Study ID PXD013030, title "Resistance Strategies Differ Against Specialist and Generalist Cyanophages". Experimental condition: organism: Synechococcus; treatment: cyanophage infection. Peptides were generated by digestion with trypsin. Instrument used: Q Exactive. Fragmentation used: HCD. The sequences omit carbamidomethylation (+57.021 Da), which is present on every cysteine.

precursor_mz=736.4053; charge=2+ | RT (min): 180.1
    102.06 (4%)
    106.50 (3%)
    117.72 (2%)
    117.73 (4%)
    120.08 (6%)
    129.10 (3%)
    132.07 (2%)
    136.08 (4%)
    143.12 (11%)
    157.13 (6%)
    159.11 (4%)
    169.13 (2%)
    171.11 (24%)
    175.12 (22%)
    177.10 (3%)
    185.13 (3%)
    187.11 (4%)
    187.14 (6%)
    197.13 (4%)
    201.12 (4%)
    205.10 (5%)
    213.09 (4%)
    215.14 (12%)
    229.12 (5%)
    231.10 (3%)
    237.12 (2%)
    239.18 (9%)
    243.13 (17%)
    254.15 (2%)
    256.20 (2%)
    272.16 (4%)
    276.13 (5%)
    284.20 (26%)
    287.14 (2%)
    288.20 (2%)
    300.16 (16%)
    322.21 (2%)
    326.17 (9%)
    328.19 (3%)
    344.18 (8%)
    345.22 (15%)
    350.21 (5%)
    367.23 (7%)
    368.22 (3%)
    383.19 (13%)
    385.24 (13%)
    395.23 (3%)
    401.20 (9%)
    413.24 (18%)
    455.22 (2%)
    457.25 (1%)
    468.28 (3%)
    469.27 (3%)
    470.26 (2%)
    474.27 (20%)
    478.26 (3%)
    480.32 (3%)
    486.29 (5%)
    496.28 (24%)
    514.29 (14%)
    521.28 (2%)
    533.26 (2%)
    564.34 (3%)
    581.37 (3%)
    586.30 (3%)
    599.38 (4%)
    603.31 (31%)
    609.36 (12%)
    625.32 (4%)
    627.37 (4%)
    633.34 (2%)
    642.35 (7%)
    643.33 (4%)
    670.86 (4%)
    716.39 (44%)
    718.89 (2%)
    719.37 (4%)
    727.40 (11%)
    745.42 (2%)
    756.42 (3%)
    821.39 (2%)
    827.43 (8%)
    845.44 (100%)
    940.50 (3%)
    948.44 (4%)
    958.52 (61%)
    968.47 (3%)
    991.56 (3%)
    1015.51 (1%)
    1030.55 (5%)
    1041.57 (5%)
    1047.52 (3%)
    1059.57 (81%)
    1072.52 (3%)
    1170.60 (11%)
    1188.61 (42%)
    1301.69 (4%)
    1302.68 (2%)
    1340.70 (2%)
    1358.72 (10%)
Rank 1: LGLETIELEEGLR [99%]
Elemental formula: C64H110N16O23
Cleavages seen: 12 of 12
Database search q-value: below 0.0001
Neutral mass: 1470.796 Da
Residues the ladder does not order: none
Ions assigned: 102.06 is E immonium, 143.12 is a2, 171.11 is b2, 175.12 is y1, 187.14 is TI-CO internal, 197.13 is TI-H2O internal, 213.09 is ET-H2O internal, 215.14 is TI internal, 231.10 is ET internal, 243.13 is LE internal, 256.20 is a3, 284.20 is b3, 288.20 is y2, 300.16 is GLE internal, 326.17 is LET-H2O internal, 344.18 is LET internal, 345.22 is y3, 385.24 is a4, 395.23 is b4-H2O, 401.20 is GLET internal, 413.24 is b4, 474.27 is y4, 486.29 is a5, 496.28 is b5-H2O, 514.29 is b5, 586.30 is y10-NH3²⁺, 599.38 is a6, 603.31 is y5, 609.36 is b6-H2O, 627.37 is b6, 642.35 is y11-H2O²⁺, 670.86 is y12-H2O²⁺, 716.39 is y6, 727.40 is prec-H2O²⁺, 756.42 is b7, 827.43 is y7-H2O, 845.44 is y7, 940.50 is y8-H2O, 958.52 is y8, 1059.57 is y9, 1170.60 is y10-H2O, 1188.61 is y10, 1301.69 is y11, 1340.70 is y12-H2O, 1358.72 is y12